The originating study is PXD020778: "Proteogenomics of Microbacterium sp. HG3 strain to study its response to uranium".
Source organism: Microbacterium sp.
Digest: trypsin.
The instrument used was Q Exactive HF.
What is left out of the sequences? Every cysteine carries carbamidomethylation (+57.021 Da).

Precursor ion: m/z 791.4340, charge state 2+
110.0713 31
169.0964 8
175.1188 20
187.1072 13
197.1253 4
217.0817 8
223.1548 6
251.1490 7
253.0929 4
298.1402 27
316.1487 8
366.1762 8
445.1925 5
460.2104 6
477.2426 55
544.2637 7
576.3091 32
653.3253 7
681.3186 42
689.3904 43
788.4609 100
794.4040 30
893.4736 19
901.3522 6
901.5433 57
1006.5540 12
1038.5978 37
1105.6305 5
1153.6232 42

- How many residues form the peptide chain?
  Its length is 15 residues.

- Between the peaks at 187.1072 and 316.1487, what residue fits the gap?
  Measured gap 129.0415 versus residue mass 129.0426: a match to glutamate (E).

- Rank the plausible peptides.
  VSEIDHIVLVGGSTR
Certainty: almost certain

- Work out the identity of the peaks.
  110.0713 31 Imm-H
169.0964 8 b2-H2O
175.1188 20 y1
187.1072 13 b2
197.1253 4 none
217.0817 8 int. SE
223.1548 6 int. HI-CO
251.1490 7 int. HI
253.0929 4 int. DH
298.1402 27 b3-H2O
316.1487 8 b3
366.1762 8 int. IDH
445.1925 5 int. SEID
460.2104 6 y5-NH3
477.2426 55 y5
544.2637 7 b5
576.3091 32 y6
653.3253 7 a6
681.3186 42 b6
689.3904 43 y7
788.4609 100 y8
794.4040 30 b7
893.4736 19 b8
901.3522 6 none
901.5433 57 y9
1006.5540 12 b9
1038.5978 37 y10
1105.6305 5 b10
1153.6232 42 y11

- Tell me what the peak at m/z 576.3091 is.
  The signal at m/z 576.3091 corresponds to y6, namely the last 6 residues (VGGSTR), charge 1+.

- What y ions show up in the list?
  y1, y5, y6, y7, y8, y9, y10 and y11.